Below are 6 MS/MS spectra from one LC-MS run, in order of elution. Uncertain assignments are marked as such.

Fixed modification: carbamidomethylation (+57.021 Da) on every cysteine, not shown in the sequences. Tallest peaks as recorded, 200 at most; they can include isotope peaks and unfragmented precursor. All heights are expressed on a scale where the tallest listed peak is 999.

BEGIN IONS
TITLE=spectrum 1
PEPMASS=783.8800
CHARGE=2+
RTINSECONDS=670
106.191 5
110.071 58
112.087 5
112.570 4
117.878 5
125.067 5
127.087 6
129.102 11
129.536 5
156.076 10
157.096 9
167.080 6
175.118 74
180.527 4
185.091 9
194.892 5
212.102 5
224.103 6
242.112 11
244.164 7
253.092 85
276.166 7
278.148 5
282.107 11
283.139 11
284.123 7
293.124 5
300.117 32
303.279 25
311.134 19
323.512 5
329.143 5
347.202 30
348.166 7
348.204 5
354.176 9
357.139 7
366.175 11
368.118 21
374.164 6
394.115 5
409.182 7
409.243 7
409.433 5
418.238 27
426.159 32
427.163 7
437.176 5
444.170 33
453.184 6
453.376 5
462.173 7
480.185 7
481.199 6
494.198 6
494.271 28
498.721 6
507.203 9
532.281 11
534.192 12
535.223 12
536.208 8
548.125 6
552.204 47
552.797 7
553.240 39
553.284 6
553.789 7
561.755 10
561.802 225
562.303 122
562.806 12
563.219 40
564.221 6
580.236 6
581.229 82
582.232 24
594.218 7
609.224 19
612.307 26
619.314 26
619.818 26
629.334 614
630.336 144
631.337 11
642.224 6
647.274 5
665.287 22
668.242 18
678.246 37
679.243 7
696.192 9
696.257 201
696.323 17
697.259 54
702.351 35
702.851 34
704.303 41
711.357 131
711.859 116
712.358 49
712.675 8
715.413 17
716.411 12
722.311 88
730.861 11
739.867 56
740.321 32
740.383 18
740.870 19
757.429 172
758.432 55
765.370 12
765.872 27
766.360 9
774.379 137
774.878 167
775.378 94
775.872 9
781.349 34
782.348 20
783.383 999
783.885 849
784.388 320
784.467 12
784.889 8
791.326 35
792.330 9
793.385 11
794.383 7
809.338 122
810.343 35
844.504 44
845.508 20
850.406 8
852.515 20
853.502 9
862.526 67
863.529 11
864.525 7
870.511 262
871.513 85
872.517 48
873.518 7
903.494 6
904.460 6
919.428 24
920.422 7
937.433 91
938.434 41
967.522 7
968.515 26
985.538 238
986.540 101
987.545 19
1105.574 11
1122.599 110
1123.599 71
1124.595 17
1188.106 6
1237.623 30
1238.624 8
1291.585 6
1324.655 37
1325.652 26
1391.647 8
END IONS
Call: SGPSDHDLKPNAATR with an M+1 precursor - very likely
Theoretical neutral mass: 1564.7594 Da | From protein: Phosphatidylinositol 3-kinase catalytic subunit type 3 (PIK3C3, Q8NEB9) | Protein's organism: Homo sapiens | Order taken from the database: none
Peaks accounted for:
110.071	imm H
112.087	imm R-NH3
157.096	internal PS-CO
167.080	internal PS-H2O
175.118	y1+
185.091	internal PS
212.102	internal PN
224.103	b3-H2O+
242.112	b3+
253.092	internal DH
276.166	y2+
282.107	internal PSD-H2O
283.139	internal PNA
300.117	internal PSD
311.134	b4-H2O+
329.143	b4+
347.202	y3+
348.204	y3+ iso1
354.176	internal PNAA
357.139	internal GPSD
366.175	internal HDL
368.118	internal DHD
418.238	y4+
426.159	b5-H2O+
427.163	b5-H2O+ iso1
437.176	internal PSDH
444.170	b5+
481.199	internal DHDL
494.271	internal HDLK
532.281	y5+
552.204	internal PSDHD
552.797	y10-H2O++
553.284	y10-NH3++
553.789	y10-NH3++ iso1
561.802	y10++
562.303	y10++ iso1
562.806	y10++ iso2
563.219	b6-H2O+
564.221	b6-H2O+ iso1
581.229	b6+
582.232	b6+ iso1
612.307	y6-NH3+
619.314	y11++
619.818	y11++ iso1
629.334	y6+
630.336	y6+ iso1
631.337	y6+ iso2
665.287	internal PSDHDL
678.246	b7-H2O+
679.243	b7-H2O+ iso1
696.257	b7+
696.323	b14++
697.259	b7+ iso1
702.351	y13-H2O++
702.851	y13-H2O++ iso1
711.357	y13++
711.859	y13++ iso1
712.358	y13++ iso2
730.861	y14-H2O++
739.867	y14++
757.429	y7+
758.432	y7+ iso1
774.379	precursor-H2O++
774.878	precursor-H2O++ iso1
775.378	precursor-H2O++ iso2
775.872	precursor-H2O++ iso3
781.349	a8+
782.348	a8+ iso1
783.383	precursor++
783.885	precursor++ iso1
784.388	precursor++ iso2
784.889	precursor++ iso3
791.326	b8-H2O+
792.330	b8-H2O+ iso1
809.338	b8+
810.343	b8+ iso1
870.511	y8+
871.513	y8+ iso1
872.517	y8+ iso2
873.518	y8+ iso3
919.428	b9-H2O+
937.433	b9+
938.434	b9+ iso1
967.522	y9-H2O+
968.515	y9-NH3+
985.538	y9+
986.540	y9+ iso1
987.545	y9+ iso2
1105.574	y10-NH3+
1122.599	y10+
1123.599	y10+ iso1
1124.595	y10+ iso2
1237.623	y11+
1238.624	y11+ iso1
1324.655	y12+
1325.652	y12+ iso1
1391.647	b14+

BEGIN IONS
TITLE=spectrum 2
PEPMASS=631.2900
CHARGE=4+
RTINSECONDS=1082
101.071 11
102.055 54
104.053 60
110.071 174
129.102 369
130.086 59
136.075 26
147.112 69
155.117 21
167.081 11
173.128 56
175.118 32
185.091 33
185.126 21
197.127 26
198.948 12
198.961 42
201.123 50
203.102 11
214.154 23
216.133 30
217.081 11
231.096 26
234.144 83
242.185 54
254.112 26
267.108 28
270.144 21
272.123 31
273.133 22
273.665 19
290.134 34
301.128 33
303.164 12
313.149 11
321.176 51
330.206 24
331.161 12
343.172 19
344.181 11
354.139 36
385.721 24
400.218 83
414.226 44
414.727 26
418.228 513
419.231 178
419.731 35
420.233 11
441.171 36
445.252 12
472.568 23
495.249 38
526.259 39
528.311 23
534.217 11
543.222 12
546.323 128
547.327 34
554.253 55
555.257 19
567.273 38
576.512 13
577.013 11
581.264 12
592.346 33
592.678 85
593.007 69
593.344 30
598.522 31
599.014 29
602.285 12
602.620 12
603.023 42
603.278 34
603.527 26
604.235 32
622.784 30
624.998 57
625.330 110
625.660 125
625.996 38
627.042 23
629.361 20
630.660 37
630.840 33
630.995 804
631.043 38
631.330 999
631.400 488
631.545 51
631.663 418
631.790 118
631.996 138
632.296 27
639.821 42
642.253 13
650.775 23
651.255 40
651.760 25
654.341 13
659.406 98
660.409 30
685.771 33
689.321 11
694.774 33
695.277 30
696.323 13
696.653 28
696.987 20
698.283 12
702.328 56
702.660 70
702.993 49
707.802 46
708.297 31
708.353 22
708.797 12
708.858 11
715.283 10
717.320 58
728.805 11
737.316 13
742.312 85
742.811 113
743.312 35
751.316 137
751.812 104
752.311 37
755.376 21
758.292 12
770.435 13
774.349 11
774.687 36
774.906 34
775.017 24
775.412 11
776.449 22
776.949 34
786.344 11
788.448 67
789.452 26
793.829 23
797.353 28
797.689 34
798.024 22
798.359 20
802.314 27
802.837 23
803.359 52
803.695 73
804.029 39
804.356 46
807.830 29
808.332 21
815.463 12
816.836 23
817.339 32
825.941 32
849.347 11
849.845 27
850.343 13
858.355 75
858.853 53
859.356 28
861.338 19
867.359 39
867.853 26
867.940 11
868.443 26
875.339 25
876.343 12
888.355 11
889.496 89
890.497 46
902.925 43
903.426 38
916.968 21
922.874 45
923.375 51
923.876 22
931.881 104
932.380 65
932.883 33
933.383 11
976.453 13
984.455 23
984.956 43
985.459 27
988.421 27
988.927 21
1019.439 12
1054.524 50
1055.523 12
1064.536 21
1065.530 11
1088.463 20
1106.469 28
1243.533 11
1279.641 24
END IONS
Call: LSSEHYSSQSHGNSMTELKPSSK with an M+1 precursor - very likely
Theoretical neutral mass: 2520.1551 Da | From protein: AF4/FMR2 family member 4 (AFF4, Q9UHB7) | Protein's organism: Homo sapiens | Order taken from the database: S3-E4, S7-Q9
Peaks accounted for:
101.071	imm Q
102.055	imm E
104.053	imm M
110.071	imm H
129.102	y1-H2O+
130.086	y1-NH3+
136.075	imm Y
147.112	y1+
167.081	internal PS-H2O
173.128	a2+
185.091	internal PS
201.123	b2+
203.102	internal TE-CO
216.133	y2-H2O+
217.081	internal SE
231.096	internal TE
234.144	y2+
242.185	internal LK
254.112	internal PSS-H2O
267.108	internal EH
270.144	b3-H2O+
272.123	internal PSS
273.133	internal HY-CO
273.665	y5++
301.128	internal HY
303.164	y3-H2O+
321.176	y3+
330.206	y6++
344.181	internal TEL
354.139	internal SEH
385.721	y7-H2O++
400.218	y4-H2O+
418.228	y4+
419.231	y4+ iso1
420.233	y4+ iso2
441.171	internal SSEH
445.252	y8++
472.568	y13+++
526.259	a5+
528.311	y5-H2O+
546.323	y5+
547.327	y5+ iso1
554.253	b5+
555.257	b5+ iso1
602.285	y17+++
602.620	y17+++ iso1
631.043	precursor++++
639.821	y12++
650.775	b12++
659.406	y6+
660.409	y6+ iso1
689.321	a6+
702.328	y19+++
702.660	y19+++ iso1
702.993	y19+++ iso2
707.802	b13++
708.353	y13++
708.858	y13++ iso1
717.320	b6+
742.312	b14-H2O++
742.811	b14-H2O++ iso1
743.312	b14-H2O++ iso2
751.316	b14++
751.812	b14++ iso1
752.311	b14++ iso2
770.435	y7-H2O+
774.349	y21+++
774.687	y21+++ iso1
775.017	y21+++ iso2
786.344	b7-H2O+
788.448	y7+
789.452	y7+ iso1
803.359	y22+++
803.695	y22+++ iso1
804.029	y22+++ iso2
804.356	y22+++ iso3
807.830	b15-H2O++
808.332	b15-H2O++ iso1
816.836	b15++
817.339	b15++ iso1
858.355	b16-H2O++
858.853	b16-H2O++ iso1
859.356	b16-H2O++ iso2
867.359	b16++
867.853	b16++ iso1
889.496	y8+
890.497	y8+ iso1
902.925	y17++
903.426	y17++ iso1
922.874	b17-H2O++
923.375	b17-H2O++ iso1
923.876	b17-H2O++ iso2
931.881	b17++
932.380	b17++ iso1
932.883	b17++ iso2
933.383	b17++ iso3
984.455	y18++
984.956	y18++ iso1
985.459	y18++ iso2
988.421	b18++
988.927	b18++ iso1
1019.439	b9+
1088.463	b10-H2O+
1106.469	b10+
1243.533	b11+

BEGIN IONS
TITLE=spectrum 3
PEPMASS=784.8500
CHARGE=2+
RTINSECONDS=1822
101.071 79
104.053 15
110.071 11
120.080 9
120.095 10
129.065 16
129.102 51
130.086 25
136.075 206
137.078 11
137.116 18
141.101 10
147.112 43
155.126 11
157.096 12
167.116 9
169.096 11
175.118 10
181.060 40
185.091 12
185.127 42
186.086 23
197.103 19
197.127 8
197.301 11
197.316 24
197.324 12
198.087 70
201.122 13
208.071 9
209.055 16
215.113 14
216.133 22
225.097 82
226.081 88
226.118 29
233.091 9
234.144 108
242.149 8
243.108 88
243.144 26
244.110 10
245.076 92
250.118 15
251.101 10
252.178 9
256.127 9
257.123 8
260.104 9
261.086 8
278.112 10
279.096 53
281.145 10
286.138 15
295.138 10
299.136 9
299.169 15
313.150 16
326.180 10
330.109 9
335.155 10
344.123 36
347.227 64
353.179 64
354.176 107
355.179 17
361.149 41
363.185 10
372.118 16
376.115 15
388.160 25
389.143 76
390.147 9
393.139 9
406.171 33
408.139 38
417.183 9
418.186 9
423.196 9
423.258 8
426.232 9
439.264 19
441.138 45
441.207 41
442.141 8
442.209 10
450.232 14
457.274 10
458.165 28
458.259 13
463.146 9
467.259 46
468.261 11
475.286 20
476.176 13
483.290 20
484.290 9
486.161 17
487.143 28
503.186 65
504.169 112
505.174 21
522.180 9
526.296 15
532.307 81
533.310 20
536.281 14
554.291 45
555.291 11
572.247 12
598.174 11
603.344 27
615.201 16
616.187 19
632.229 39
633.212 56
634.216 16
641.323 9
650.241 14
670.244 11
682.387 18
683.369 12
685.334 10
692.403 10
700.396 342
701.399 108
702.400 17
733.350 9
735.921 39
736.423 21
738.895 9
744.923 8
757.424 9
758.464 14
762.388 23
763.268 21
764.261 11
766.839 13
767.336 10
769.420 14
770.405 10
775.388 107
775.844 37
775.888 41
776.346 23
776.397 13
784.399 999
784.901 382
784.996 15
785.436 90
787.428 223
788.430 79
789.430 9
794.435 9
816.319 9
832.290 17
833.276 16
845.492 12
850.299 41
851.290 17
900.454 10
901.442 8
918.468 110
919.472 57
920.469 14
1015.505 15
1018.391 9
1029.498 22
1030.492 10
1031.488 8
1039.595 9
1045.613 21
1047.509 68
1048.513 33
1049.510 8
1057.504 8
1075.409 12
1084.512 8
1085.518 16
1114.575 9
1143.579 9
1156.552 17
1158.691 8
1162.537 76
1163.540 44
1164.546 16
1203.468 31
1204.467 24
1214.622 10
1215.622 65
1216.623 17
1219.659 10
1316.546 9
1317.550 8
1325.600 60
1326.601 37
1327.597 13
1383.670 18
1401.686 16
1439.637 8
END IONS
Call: QNYDEMSPAGQISK with an M+1 precursor - very likely
Theoretical neutral mass: 1566.6984 Da | From protein: Golgin subfamily B member 1 (GOLGB1, Q14789) | Protein's organism: Homo sapiens | Order taken from the database: none
Peaks accounted for:
101.071	a1+
104.053	imm M
129.065	internal AG
129.102	y1-H2O+
130.086	y1-NH3+
136.075	imm Y
137.078	imm Y iso1
141.101	internal PA-CO
147.112	y1+
157.096	internal SP-CO
169.096	internal PA
185.091	internal SP
186.086	internal GQ
201.122	internal IS
215.113	a2+
216.133	y2-H2O+
225.097	b2-H2O+
226.081	b2-NH3+
226.118	internal PAG
234.144	y2+
242.149	internal QI
243.108	b2+
244.110	b2+ iso1
245.076	internal DE
250.118	internal NY-CO
251.101	internal YD-CO
256.127	internal SPA
257.123	internal AGQ
278.112	internal NY
279.096	internal YD
299.169	internal GQI
313.150	internal SPAG
347.227	y3+
354.176	internal PAGQ
355.179	internal PAGQ iso1
376.115	internal DEM
388.160	b3-H2O+
389.143	b3-NH3+
390.147	b3-NH3+ iso1
393.139	internal NYD
406.171	b3+
408.139	internal YDE
457.274	y4-H2O+
458.259	y4-NH3+
463.146	internal DEMS
467.259	internal PAGQI
468.261	internal PAGQI iso1
475.286	y4+
503.186	b4-H2O+
504.169	b4-NH3+
505.174	b4-NH3+ iso1
522.180	internal NYDE
532.307	y5+
533.310	y5+ iso1
554.291	internal PAGQIS
555.291	internal PAGQIS iso1
603.344	y6+
632.229	b5-H2O+
633.212	b5-NH3+
634.216	b5-NH3+ iso1
650.241	b5+
682.387	y7-H2O+
683.369	y7-NH3+
700.396	y7+
701.399	y7+ iso1
702.400	y7+ iso2
763.268	b6-H2O+
769.420	y8-H2O+
770.405	y8-NH3+
775.844	precursor-NH3++
776.346	precursor-NH3++ iso1
787.428	y8+
788.430	y8+ iso1
789.430	y8+ iso2
850.299	b7-H2O+
851.290	b7-NH3+
900.454	y9-H2O+
901.442	y9-NH3+
918.468	y9+
919.472	y9+ iso1
920.469	y9+ iso2
1018.391	b9-H2O+
1029.498	y10-H2O+
1030.492	y10-H2O+ iso1
1031.488	y10-H2O+ iso2
1047.509	y10+
1048.513	y10+ iso1
1049.510	y10+ iso2
1075.409	b10-H2O+
1162.537	y11+
1163.540	y11+ iso1
1164.546	y11+ iso2
1203.468	b11-H2O+
1204.467	b11-H2O+ iso1
1316.546	b12-H2O+
1317.550	b12-H2O+ iso1
1325.600	y12+
1326.601	y12+ iso1
1327.597	y12+ iso2
1439.637	y13+

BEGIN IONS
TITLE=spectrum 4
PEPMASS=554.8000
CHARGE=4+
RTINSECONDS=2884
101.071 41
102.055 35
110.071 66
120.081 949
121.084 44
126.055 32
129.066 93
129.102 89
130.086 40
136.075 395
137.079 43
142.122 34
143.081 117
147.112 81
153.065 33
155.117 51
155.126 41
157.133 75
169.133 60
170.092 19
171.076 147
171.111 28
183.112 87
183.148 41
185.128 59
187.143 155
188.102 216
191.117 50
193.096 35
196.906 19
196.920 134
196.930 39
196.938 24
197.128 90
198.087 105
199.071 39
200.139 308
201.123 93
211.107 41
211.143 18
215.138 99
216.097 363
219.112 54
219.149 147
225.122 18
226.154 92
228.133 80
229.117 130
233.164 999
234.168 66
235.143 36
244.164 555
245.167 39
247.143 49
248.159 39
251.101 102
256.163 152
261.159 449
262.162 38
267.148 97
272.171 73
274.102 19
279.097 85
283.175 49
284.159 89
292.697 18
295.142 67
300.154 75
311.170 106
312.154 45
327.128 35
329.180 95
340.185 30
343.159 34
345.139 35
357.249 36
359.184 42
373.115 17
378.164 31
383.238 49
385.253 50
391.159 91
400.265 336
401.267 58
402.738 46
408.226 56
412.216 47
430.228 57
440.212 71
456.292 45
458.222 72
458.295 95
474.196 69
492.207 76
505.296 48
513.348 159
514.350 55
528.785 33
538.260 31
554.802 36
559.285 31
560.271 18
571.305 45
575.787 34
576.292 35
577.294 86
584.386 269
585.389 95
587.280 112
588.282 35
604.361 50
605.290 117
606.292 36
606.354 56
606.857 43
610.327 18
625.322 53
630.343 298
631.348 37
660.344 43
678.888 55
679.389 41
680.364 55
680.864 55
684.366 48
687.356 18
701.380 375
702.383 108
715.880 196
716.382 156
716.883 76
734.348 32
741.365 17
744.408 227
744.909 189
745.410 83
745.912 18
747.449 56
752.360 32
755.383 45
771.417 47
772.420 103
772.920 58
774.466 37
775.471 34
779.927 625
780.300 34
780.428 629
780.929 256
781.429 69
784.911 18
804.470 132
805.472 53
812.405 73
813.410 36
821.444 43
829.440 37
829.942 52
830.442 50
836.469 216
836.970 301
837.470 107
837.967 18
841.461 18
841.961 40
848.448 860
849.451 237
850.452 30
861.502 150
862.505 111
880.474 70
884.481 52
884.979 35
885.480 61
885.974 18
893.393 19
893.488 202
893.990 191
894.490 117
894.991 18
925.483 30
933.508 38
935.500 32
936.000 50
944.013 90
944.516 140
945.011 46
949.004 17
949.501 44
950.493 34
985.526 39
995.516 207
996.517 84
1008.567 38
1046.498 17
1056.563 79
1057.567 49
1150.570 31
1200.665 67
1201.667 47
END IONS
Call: NTLTN[Deamidated]IAMRPGLEGYALPRK - likely / NTLTNIAMRPGLEGYALPRK with an M+1 precursor - long shot
A deamidated peptide is hard to tell from a heavier isotope of the unmodified one.
From protein: DNA replication licensing factor MCM5 (MCM5, P33992) | Protein's organism: Homo sapiens
Peaks accounted for, taking the likeliest candidate:
102.055	imm E
129.102	y1-H2O+
130.086	y1-NH3+
136.075	imm Y
137.079	imm Y iso1
147.112	y1+
188.102	a2+
198.087	b2-H2O+
199.071	b2-NH3+
216.097	b2+
292.697	y5++
300.154	internal N[Deamidated]IA
311.170	b3-H2O+
312.154	b3-NH3+
329.180	b3+
359.184	internal AMR
383.238	y3-NH3+
400.265	y3+
401.267	y3+ iso1
402.738	y7++
412.216	b4-H2O+
430.228	b4+
513.348	y4+
514.350	y4+ iso1
554.802	precursor++++
584.386	y5+
585.389	y5+ iso1
678.888	y12++
679.389	y12++ iso1
701.380	y19+++
744.408	y13++
744.909	y13++ iso1
745.410	y13++ iso2
745.912	y13++ iso3
747.449	y6+
771.417	y14-NH3++
779.927	y14++
780.428	y14++ iso1
780.929	y14++ iso2
781.429	y14++ iso3
804.470	y7+
805.472	y7+ iso1
836.469	y15++
836.970	y15++ iso1
837.470	y15++ iso2
837.967	y15++ iso3
933.508	y8+
935.500	y17-H2O++
936.000	y17-NH3++
1200.665	y11+
1201.667	y11+ iso1

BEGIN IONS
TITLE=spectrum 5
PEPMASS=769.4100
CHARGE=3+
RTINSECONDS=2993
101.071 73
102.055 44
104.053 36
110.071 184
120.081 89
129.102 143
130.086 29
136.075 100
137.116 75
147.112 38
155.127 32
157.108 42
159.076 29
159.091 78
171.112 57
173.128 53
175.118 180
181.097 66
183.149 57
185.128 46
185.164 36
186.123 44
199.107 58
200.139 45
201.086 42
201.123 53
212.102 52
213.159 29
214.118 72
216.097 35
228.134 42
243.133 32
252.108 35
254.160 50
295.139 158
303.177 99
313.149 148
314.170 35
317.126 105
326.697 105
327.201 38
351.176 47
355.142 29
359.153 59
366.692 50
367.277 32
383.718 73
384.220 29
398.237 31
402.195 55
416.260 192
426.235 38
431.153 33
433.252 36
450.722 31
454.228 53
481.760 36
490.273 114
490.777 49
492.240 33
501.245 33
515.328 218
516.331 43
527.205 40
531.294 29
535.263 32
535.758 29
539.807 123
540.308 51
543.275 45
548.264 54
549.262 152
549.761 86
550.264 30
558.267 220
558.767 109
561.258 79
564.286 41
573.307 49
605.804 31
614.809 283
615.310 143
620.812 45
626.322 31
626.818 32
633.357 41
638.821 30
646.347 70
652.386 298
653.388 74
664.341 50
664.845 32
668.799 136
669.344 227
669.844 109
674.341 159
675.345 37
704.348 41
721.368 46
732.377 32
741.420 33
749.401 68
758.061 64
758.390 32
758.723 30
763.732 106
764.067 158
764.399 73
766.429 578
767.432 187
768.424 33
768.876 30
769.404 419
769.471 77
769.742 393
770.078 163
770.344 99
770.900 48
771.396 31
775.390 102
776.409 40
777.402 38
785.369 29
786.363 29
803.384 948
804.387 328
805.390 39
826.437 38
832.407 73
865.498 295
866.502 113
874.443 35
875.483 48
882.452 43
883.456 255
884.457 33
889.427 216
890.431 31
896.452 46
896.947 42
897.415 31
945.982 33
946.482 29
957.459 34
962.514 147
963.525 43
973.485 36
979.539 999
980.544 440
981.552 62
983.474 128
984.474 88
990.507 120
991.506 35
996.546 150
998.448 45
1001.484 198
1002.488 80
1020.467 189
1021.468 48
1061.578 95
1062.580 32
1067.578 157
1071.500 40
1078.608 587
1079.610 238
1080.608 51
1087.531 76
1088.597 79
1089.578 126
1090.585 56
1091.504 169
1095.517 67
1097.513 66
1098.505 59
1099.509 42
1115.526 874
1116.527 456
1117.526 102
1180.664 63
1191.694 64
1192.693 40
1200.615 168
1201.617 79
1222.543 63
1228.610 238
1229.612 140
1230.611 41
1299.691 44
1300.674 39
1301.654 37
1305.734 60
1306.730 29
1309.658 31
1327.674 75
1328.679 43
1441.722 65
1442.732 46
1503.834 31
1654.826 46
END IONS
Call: RPFCIEPTNIVNVNHVIQR - near certain
Theoretical neutral mass: 2305.2114 Da | Precursor mass error: -1.4 ppm | From protein: Neutral amino acid transporter 9 (SLC38A9, Q8NBW4) | Protein's organism: Homo sapiens | Order taken from the database: R1-P2, F3-C4
Peaks accounted for:
101.071	imm Q
102.055	imm E
110.071	imm H
120.081	imm F
157.108	y1-H2O+
171.112	internal PT-CO
175.118	y1+
181.097	internal PT-H2O
185.164	internal IV-CO
186.123	internal VN-CO
199.107	internal PT
200.139	internal NI-CO
213.159	internal IV
214.118	internal VN
216.097	internal TN
228.134	internal NI
243.133	internal IE
252.108	internal NH
254.160	b2+
295.139	internal PTN-H2O
303.177	y2+
313.149	internal PTN
326.697	y5++
327.201	internal NIV
351.176	internal VNH
383.718	y6++
384.220	y6++ iso1
402.195	b6++
416.260	y3+
426.235	internal PTNI
433.252	y7++
450.722	b7++
481.760	y8-NH3++
490.273	y8++
490.777	y8++ iso1
492.240	b8-H2O++
501.245	b8++
515.328	y4+
516.331	y4+ iso1
531.294	y9-NH3++
539.807	y9++
540.308	y9++ iso1
549.262	b9-H2O++
549.761	b9-H2O++ iso1
550.264	b9-H2O++ iso2
558.267	b9++
558.767	b9++ iso1
561.258	b4+
605.804	b10-H2O++
614.809	b10++
615.310	b10++ iso1
646.347	a5+
652.386	y5+
653.388	y5+ iso1
664.341	b11++
664.845	b11++ iso1
674.341	b5+
675.345	b5+ iso1
721.368	b12++
749.401	y6-NH3+
763.732	precursor-NH3+++
764.067	precursor-NH3+++ iso1
764.399	precursor-NH3+++ iso2
766.429	y6+
767.432	y6+ iso1
769.404	precursor+++
769.742	precursor+++ iso1
770.078	precursor+++ iso2
775.390	a6+
785.369	b6-H2O+
803.384	b6+
804.387	b6+ iso1
805.390	b6+ iso2
865.498	y7+
866.502	y7+ iso1
896.452	b15++
896.947	b15++ iso1
945.982	b16++
946.482	b16++ iso1
962.514	y8-NH3+
963.525	y8-NH3+ iso1
973.485	a8+
979.539	y8+
980.544	y8+ iso1
981.552	y8+ iso2
983.474	b8-H2O+
984.474	b8-H2O+ iso1
1001.484	b8+
1002.488	b8+ iso1
1061.578	y9-NH3+
1062.580	y9-NH3+ iso1
1078.608	y9+
1079.610	y9+ iso1
1080.608	y9+ iso2
1087.531	a9+
1097.513	b9-H2O+
1115.526	b9+
1116.527	b9+ iso1
1117.526	b9+ iso2
1191.694	y10+
1192.693	y10+ iso1
1200.615	a10+
1201.617	a10+ iso1
1228.610	b10+
1229.612	b10+ iso1
1230.611	b10+ iso2
1299.691	a11+
1305.734	y11+
1306.730	y11+ iso1
1309.658	b11-H2O+
1327.674	b11+
1328.679	b11+ iso1
1441.722	b12+
1442.732	b12+ iso1
1503.834	y13+
1654.826	b14+

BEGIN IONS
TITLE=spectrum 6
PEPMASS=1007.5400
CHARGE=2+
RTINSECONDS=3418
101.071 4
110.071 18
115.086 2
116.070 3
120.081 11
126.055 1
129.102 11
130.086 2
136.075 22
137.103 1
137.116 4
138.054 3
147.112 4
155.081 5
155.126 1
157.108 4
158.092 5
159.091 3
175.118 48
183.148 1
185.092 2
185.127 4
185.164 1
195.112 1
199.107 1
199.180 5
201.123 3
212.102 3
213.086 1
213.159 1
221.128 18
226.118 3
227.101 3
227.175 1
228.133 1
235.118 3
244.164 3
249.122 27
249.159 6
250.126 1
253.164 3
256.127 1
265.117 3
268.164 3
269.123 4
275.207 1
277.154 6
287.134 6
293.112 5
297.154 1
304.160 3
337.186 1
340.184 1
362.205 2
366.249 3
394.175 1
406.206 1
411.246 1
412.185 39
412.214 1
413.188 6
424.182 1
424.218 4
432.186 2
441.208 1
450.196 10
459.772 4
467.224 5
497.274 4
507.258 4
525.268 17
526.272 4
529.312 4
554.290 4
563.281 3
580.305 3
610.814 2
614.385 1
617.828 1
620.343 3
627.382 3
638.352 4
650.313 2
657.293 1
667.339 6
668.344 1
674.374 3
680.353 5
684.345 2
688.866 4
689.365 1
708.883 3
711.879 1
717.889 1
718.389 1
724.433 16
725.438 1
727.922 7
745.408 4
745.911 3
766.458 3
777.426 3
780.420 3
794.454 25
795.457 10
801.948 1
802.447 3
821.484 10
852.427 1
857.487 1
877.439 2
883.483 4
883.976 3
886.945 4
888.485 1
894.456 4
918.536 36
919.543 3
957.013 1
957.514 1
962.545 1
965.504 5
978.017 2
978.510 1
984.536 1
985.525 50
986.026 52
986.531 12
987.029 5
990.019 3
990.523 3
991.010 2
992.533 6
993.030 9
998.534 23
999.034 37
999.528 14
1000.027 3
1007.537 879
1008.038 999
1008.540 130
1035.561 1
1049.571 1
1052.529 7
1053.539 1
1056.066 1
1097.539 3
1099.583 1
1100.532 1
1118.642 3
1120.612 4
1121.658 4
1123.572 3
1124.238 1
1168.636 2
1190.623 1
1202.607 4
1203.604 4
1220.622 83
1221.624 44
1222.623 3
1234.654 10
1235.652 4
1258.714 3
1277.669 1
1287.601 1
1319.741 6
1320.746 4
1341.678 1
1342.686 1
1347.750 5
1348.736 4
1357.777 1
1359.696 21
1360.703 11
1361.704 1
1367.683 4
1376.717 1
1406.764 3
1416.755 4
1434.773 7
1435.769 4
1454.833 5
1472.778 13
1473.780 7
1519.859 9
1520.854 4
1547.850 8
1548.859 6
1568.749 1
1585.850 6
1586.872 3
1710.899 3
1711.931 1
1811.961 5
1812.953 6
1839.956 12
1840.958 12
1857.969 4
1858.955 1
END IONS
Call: TFYLIRPASANISLYER - near certain
Theoretical neutral mass: 2013.0684 Da | Precursor mass error: -1.4 ppm | From protein: Lysine-specific demethylase PHF2 (PHF2, O75151) | Protein's organism: Homo sapiens | Order taken from the database: none
Peaks accounted for:
120.081	imm F
136.075	imm Y
157.108	y1-H2O+
158.092	y1-NH3+
175.118	y1+
199.180	internal LI-CO
201.123	internal IS
221.128	a2+
227.175	internal LI
228.133	internal NI
249.122	b2+
249.159	internal YL-CO
250.126	b2+ iso1
256.127	internal PAS
265.117	internal YE-CO
277.154	internal YL
287.134	y2-NH3+
293.112	internal YE
304.160	y2+
394.175	b3-H2O+
412.185	b3+
413.188	b3+ iso1
424.218	internal FYL
441.208	internal PASAN
450.196	y3-NH3+
467.224	y3+
497.274	a4+
507.258	b4-H2O+
525.268	b4+
526.272	b4+ iso1
554.290	internal PASANI
563.281	y4-NH3+
580.305	y4+
610.814	y11++
617.828	b11++
620.343	b5-H2O+
638.352	b5+
650.313	y5-NH3+
667.339	y5+
668.344	y5+ iso1
674.374	b12++
680.353	y12-NH3++
688.866	y12++
689.365	y12++ iso1
708.883	b13-H2O++
717.889	b13++
718.389	b13++ iso1
745.408	y13++
745.911	y13++ iso1
766.458	a6+
777.426	b6-NH3+
780.420	y6+
794.454	b6+
795.457	b6+ iso1
801.948	y14++
802.447	y14++ iso1
877.439	y7-NH3+
883.483	y15++
894.456	y7+
957.013	y16++
957.514	y16++ iso1
962.545	b8+
965.504	y8+
998.534	precursor-H2O++
999.034	precursor-NH3++
999.528	precursor-NH3++ iso1
1000.027	precursor-NH3++ iso2
1007.537	precursor++
1008.038	precursor++ iso1
1008.540	precursor++ iso2
1049.571	b9+
1052.529	y9+
1053.539	y9+ iso1
1120.612	b10+
1123.572	y10+
1202.607	y11-H2O+
1203.604	y11-NH3+
1220.622	y11+
1221.624	y11+ iso1
1222.623	y11+ iso2
1234.654	b11+
1235.652	b11+ iso1
1319.741	a12+
1320.746	a12+ iso1
1347.750	b12+
1359.696	y12-NH3+
1360.703	y12-NH3+ iso1
1361.704	y12-NH3+ iso2
1376.717	y12+
1406.764	a13+
1416.755	b13-H2O+
1434.773	b13+
1435.769	b13+ iso1
1472.778	y13-NH3+
1473.780	y13-NH3+ iso1
1519.859	a14+
1520.854	a14+ iso1
1547.850	b14+
1548.859	b14+ iso1
1585.850	y14-NH3+
1710.899	b15+
1811.961	a16+
1812.953	a16+ iso1
1839.956	b16+
1840.958	b16+ iso1

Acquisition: Taxonomy: Homo sapiens. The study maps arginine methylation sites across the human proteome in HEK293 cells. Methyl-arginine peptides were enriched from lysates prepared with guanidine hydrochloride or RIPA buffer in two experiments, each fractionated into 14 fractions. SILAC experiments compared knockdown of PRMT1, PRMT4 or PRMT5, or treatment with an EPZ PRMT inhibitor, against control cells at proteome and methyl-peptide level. Sample details: strain: HEK293; material: cells; extract: total proteome; method: SILAC labelling; fraction: 12. The proteins were cleaved with trypsin. The experiment used HCD for fragmentation.